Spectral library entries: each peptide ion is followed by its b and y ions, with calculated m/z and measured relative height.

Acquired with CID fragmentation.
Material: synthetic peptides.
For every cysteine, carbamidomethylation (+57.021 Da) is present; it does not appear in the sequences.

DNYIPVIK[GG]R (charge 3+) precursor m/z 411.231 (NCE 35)
175.119 20 y1
209.132 20 y2++
230.077 120 b2
265.674 90 y3++
315.208 20 y4++
363.735 999 y5++
393.140 110 b3
417.257 110 y2
420.277 200 y6++
501.808 250 y7++
506.225 70 b4
529.287 10 b8++
530.341 170 y3
558.830 10 y8++
603.277 60 b5
629.409 20 y4
702.346 50 b6
726.462 80 y5

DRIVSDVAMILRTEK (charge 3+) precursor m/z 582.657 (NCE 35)
242.648 30 b4++
272.135 30 b2
276.155 30 y2
323.698 45 y5++
343.677 30 b6++
377.203 60 y3
380.240 119 y6++
385.219 30 b3
393.211 60 b7++
428.730 89 b8++
445.760 209 y7++
481.279 179 y8++
484.288 89 b4
494.250 60 b9++
530.813 298 y9++
533.304 253 y4
550.792 104 b10++
571.320 448 b5
588.326 15 y10++
607.334 15 b11++
631.842 104 y11++
646.388 686 y5
681.376 134 y12++
685.385 134 b12++
686.347 806 b6
735.909 119 b13++
737.919 179 y13++
759.472 537 y6
785.415 328 b7
800.430 999 b14++
856.452 537 b8
890.513 343 y7
961.550 134 y8
987.493 283 b9
1100.577 30 b10

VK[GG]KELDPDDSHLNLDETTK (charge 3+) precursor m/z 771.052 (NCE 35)
342.214 50 b2
349.208 20 y3
356.721 10 b5++
467.248 20 y8++
470.309 30 b3
478.251 80 y4
535.777 50 y9++
577.788 20 b9++
579.293 150 y10++
593.278 40 y5
599.351 30 b4
621.304 20 b10++
636.807 90 y11++
689.833 100 b11++
706.362 70 y6
712.435 40 b5
742.847 999 y13++
746.376 90 b12++
800.360 30 y14++
803.397 40 b13++
820.405 120 y7
827.462 380 b6
856.902 40 y15++
859.939 40 b14++
917.453 100 b15++
921.424 60 y16++
924.515 20 b7
933.489 100 y8
981.974 40 b16++
985.471 270 y17++
1032.498 30 b17++
1039.542 50 b8
1070.548 20 y9
1083.021 30 b18++
1154.569 70 b9
1157.580 20 y10
1241.601 10 b10
1272.607 10 y11
1484.686 10 y13

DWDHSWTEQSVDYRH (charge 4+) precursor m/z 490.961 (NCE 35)
156.077 30 y1
159.085 10 y3+++
238.124 100 y3++
295.638 30 y4++
302.114 90 b2
312.178 10 y2
345.172 30 y5++
378.844 50 y9+++
388.688 30 y6++
414.159 70 b6++
417.140 10 b3
440.870 20 y10+++
452.717 120 y7++
464.683 80 b7++
469.881 60 y11+++
475.241 80 y3
515.567 30 y12+++
517.239 80 y8++
529.204 120 b8++
554.199 999 b4
567.762 220 y9++
590.268 120 y4
593.233 40 b9++
602.589 30 b14+++
615.936 60 y14+++
636.749 90 b10++
660.802 20 y10++
689.337 20 y5
704.318 30 y11++
743.797 10 b12++
776.369 30 y6
825.329 20 b13++
827.311 20 b6

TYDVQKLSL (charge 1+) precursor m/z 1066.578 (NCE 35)
380.145 50 b3
460.313 80 y4
479.214 50 b4
588.372 50 y5
607.272 100 b5
687.440 60 y6
735.367 140 b6
802.467 60 y7
848.451 999 b7
935.483 420 b8